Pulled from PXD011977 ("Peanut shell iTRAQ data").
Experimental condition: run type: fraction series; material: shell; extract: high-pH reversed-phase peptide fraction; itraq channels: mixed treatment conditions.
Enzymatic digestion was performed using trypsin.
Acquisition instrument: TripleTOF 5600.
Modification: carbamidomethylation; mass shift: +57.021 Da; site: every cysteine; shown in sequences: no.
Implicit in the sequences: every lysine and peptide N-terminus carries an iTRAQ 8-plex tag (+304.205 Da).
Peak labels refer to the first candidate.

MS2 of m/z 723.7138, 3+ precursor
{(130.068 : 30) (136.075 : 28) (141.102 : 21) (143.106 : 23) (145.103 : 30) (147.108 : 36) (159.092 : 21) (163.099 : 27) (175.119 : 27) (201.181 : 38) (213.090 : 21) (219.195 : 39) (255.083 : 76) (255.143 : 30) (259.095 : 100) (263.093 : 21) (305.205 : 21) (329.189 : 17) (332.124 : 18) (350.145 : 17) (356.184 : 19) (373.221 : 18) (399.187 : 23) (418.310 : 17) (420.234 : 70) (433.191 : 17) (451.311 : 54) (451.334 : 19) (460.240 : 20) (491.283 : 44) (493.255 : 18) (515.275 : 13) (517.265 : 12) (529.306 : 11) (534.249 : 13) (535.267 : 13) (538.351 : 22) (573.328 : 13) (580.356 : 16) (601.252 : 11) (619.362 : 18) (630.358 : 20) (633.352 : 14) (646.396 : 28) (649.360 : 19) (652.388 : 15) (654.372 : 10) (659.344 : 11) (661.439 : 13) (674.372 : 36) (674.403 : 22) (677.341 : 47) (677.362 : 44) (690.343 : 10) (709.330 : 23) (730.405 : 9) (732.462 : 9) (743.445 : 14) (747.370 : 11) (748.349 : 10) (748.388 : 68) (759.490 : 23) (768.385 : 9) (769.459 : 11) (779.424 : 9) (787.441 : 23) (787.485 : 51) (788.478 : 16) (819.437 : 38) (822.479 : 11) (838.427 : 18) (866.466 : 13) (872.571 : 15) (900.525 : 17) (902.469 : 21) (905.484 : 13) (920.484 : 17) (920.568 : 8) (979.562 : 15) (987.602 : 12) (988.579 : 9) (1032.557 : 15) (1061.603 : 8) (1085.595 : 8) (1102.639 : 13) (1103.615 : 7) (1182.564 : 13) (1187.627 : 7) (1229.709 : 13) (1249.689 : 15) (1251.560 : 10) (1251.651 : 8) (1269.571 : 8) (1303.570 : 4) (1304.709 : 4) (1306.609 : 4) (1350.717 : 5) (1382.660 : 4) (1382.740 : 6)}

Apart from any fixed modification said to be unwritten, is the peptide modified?
Negative.

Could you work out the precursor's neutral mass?
The m/z less the proton mass (1.00728), all multiplied by 3, is 2168.120 Da.

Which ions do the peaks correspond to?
{"175.119": "y1", "373.221": "y3", "573.328": "y5", "674.372": "y6", "987.602": "y9", "1249.689": "y11", "1350.717": "y12", "420.234": "b1", "491.283": "b2", "677.362": "b3", "748.388": "b4", "819.437": "b5", "920.484": "b6", "1182.564": "b8", "255.143": "y2-NH3", "769.459": "y7-H2O", "1085.595": "y10-NH3", "866.466": "y16-H2O(2+)", "659.344": "b3-H2O", "902.469": "b6-H2O", "649.360": "a3", "159.092": "imm. W"}

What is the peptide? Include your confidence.
DAWAATFDSLLTLSTPR - confident

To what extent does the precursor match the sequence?
theoretical_mz=723.7213; error=-10.3 ppm.

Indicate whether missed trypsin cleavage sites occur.
No missed sites.

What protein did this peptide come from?
Non-specific phospholipase (Ahy_A09g045892, A0A445BND3), residues 393 to 409; it is shared, with other genes numbering 1.